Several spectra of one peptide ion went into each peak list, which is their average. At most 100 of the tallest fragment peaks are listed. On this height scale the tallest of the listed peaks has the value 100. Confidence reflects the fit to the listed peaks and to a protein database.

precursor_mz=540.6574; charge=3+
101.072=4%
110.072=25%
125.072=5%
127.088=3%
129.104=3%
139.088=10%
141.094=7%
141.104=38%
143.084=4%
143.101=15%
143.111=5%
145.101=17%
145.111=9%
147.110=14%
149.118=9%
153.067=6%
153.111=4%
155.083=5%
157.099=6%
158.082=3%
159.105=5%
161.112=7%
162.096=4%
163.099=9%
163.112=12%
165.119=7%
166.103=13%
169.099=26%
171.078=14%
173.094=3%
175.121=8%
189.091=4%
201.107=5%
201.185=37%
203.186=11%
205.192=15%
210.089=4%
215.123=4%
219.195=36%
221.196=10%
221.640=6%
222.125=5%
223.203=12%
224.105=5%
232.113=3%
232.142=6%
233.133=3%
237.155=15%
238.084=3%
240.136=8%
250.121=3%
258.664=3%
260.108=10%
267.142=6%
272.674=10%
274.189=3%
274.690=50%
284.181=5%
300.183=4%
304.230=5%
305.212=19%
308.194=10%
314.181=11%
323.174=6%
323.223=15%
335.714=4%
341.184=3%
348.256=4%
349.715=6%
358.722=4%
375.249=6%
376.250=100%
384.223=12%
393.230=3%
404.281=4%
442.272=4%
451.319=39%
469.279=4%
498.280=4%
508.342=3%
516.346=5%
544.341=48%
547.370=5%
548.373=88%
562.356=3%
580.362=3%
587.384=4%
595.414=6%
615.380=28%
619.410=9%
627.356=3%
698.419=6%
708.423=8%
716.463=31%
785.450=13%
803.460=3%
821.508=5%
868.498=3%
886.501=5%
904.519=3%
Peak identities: y1 (451.319) | y2 (548.373) | y2++ (274.690) | y3 (619.410) | y4 (716.463) | b1 (376.250) | b3 (544.341) | b4 (615.380) | b6 (803.460) | b5-H2O (698.419) | b6-H2O (785.450) | b7-H2O (886.501) | a1 (348.256) | a3 (516.346) | a4 (587.384) | internal PAA (240.136) | internal PAAT (341.184) | intact tag (305.212)
Proposed peptides:
1. (itraq8)-APAATSTPAPK(itraq8) (0.99)
Explained intensity: 41%
Backbone bonds with an ion: 8 of 10
Species: Escherichia coli
Order taken from the database: P2-A3, T5-S6

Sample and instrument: The material is from Escherichia coli. Frag. method: HCD.